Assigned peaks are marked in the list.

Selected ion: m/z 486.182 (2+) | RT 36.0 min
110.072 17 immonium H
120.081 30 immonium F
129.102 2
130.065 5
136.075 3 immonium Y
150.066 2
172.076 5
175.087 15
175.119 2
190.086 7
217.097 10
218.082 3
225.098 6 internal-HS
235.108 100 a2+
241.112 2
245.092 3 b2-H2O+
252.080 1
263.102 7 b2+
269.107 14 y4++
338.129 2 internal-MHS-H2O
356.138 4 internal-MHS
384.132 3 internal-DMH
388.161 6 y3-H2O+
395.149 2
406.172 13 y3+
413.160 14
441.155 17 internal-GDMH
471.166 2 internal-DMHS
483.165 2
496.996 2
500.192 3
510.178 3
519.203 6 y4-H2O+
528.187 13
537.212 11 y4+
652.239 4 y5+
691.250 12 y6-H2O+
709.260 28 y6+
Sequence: DFGDMHSY 0.98
Matched intensity: 76%
Species: Homo sapiens
Observed mass: 970.349 Da
Stretches of unproven order: D1-F2, H6-Y8

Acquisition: Species sampled: Homo sapiens. The technique used to fragment the peptides was HCD.